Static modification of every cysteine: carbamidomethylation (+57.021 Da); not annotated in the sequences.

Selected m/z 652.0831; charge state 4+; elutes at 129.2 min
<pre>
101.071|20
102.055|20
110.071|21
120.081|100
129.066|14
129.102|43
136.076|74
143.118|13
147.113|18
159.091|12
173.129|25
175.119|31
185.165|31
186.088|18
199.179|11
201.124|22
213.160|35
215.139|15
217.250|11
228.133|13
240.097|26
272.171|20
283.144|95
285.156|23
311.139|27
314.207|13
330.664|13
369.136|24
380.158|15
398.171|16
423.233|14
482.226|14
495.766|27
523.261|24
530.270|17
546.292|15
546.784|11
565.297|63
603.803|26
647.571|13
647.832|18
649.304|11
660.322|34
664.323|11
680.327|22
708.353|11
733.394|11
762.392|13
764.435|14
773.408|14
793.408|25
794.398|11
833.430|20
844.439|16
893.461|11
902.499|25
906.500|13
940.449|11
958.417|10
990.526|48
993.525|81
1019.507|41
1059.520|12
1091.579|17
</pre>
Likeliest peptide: QQELVQKEESTVFSQAIHYANR [0.90]
Modified residues: none; Formula: C113H177N33O38; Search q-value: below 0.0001; Source protein: Myotubularin-related protein 5 (SBF1, O95248); Location: 743-764; Protein's organism: Homo sapiens; Order not shown by the fragments: Q1-V12, S14-Q15, Y19-N21
Labelled peaks:
<pre>
101.071|20 a1
102.055|20 E immonium
110.071|21 H immonium
120.081|100 F immonium
129.066|14 ?
129.102|43 ?
136.076|74 Y immonium
143.118|13 ?
147.113|18 ?
159.091|12 ?
173.129|25 ?
175.119|31 y1
185.165|31 ?
186.088|18 ?
199.179|11 ?
201.124|22 ?
213.160|35 ?
215.139|15 ?
217.250|11 ?
228.133|13 ?
240.097|26 b2-NH3
272.171|20 ?
283.144|95 ?
285.156|23 ?
311.139|27 ?
314.207|13 ?
330.664|13 y5 2+
369.136|24 b3-NH3
380.158|15 ?
398.171|16 ?
423.233|14 ?
482.226|14 b4-NH3
495.766|27 ?
523.261|24 y4
530.270|17 y9 2+
546.292|15 ?
546.784|11 ?
565.297|63 ?
603.803|26 y10 2+
647.571|13 precursor-H2O 4+
647.832|18 ?
649.304|11 ?
660.322|34 y5
664.323|11 ?
680.327|22 ?
708.353|11 ?
733.394|11 ?
762.392|13 ?
764.435|14 ?
773.408|14 y6
793.408|25 ?
794.398|11 ?
833.430|20 ?
844.439|16 y7
893.461|11 ?
902.499|25 ?
906.500|13 ?
940.449|11 ?
958.417|10 ?
990.526|48 ?
993.525|81 ?
1019.507|41 ?
1059.520|12 ?
1091.579|17 ?
</pre>

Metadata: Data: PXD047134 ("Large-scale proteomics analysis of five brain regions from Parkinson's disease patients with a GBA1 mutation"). Sample species: Homo sapiens. Sample conditions: material: brain tissue; clinical group: idiopathic Parkinson's disease. Proteins were proteolysed with trypsin. The measurements used Q Exactive HF as the mass spectrometer and HCD for fragmentation.